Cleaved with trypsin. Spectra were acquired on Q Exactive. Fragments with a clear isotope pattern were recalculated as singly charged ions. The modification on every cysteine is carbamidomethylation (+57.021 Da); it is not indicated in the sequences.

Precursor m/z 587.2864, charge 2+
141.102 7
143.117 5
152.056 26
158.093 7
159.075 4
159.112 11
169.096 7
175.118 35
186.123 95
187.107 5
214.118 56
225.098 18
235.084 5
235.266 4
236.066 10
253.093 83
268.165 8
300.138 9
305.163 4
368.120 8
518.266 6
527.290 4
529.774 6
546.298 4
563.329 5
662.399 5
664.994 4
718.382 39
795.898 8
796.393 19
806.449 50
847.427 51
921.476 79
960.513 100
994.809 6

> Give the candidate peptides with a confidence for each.
DHDGSVIQFR
Probability correct: 99%

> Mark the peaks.
175.118 = y1 +R, 563.329 = y4 +IQF, 662.399 = y5 +V, 806.449 = y7 +GS, 921.476 = y8 +D, 529.774 = y9 2+ +H, 253.093 = b2 +DH, 368.120 = b3 +D, 158.093 = y1-NH3, 305.163 = y2-NH3, 546.298 = y4-NH3, 235.084 = b2-H2O, 225.098 = a2

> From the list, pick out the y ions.
y1, y4, y5, y7, y8 and y9.

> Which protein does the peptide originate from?
DNA-directed RNA polymerase subunit (rpoa-1, G5ED21), residues 1045 to 1054.